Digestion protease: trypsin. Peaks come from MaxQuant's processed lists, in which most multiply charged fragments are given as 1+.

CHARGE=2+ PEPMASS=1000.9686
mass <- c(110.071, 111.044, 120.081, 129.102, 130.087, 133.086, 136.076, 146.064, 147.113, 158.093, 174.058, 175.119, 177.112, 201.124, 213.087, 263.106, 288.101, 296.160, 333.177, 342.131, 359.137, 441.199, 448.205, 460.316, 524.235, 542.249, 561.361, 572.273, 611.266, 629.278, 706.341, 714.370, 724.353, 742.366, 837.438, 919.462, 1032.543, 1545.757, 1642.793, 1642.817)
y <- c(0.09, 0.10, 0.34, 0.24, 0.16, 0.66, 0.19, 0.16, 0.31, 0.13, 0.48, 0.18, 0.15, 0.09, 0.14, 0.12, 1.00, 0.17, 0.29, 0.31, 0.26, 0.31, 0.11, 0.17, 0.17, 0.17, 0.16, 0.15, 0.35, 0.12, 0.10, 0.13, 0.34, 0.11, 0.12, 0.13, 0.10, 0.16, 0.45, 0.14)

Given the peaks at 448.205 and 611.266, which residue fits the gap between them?
The gap is 163.061, which matches tyrosine (Y), residue mass 163.063.

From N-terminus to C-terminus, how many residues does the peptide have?
It contains 17 residues.

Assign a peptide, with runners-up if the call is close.
[Acetyl]-MNAPPTFESFLLYDGEK 99%

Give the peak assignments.
imm(F) 120.08, y1-H2O 129.10, y1-NH3 130.09, imm(Y) 136.08, a1 146.06, y1 147.11, b1 174.06, b2 288.10, int PPT 296.16, y3 333.18, b3 359.14, y4 448.21, int PPTFE 572.27, y5 611.27, y6-H2O 706.34, y6 724.35, y7 837.44, y13 1545.76, y14 1642.79

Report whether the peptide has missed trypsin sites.
No.

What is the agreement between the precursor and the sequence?
The theoretical value, m/z 1000.9691, yields a relative error of -0.5 ppm.

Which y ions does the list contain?
y1, y3, y4, y5, y6, y7, y13 and y14.

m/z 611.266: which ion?
The peak at m/z 611.266 belongs to y5, i.e. the last 5 residues (YDGEK), charge 1+.